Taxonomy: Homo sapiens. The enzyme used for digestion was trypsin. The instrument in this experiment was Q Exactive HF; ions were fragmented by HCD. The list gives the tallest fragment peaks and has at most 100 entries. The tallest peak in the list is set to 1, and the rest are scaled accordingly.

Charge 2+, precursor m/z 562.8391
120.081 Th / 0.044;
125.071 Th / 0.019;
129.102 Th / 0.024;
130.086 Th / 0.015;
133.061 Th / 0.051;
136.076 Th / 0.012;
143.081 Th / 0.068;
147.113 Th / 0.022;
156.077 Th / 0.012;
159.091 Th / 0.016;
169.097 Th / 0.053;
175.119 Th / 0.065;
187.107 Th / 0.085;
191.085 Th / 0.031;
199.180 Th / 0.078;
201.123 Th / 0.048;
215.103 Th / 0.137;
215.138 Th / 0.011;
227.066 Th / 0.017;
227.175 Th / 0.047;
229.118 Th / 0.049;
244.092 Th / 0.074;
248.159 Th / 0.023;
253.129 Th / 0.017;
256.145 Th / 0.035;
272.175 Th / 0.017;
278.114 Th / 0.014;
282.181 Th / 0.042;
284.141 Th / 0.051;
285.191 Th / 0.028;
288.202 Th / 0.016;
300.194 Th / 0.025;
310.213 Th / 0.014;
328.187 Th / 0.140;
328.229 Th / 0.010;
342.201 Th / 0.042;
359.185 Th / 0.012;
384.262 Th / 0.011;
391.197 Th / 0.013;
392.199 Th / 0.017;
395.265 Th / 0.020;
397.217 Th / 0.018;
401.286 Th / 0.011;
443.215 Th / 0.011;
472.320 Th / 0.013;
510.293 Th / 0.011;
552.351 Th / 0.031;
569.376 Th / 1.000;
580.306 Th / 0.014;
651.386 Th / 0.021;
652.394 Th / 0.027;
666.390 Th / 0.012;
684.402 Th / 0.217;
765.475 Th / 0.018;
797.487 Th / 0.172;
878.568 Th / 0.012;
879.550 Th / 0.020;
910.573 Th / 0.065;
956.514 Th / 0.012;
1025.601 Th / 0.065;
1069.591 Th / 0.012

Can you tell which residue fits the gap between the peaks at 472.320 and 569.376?
A residue mass of 97.053, that of proline (P), matches the observed gap of 97.056.

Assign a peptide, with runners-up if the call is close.
1. VDILDPALLR (prob. 99%)

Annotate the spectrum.
175.12 y1
288.20 y2
401.29 y3
472.32 y4
569.38 y5
285.19 y5²⁺
684.40 y6
797.49 y7
910.57 y8
1025.60 y9
215.10 b2
328.19 b3
384.26 y3-NH3
552.35 y5-NH3
666.39 y6-H2O
187.11 a2
300.19 a3
169.10 int. PA
199.18 int. IL-CO
201.12 int. DI-CO
227.18 int. IL
229.12 int. DI
282.18 int. PAL
342.20 int. DIL
395.27 int. PALL

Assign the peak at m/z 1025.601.
Ion y9 is the peak at m/z 1025.601: the last 9 residues (DILDPALLR), charge 1+.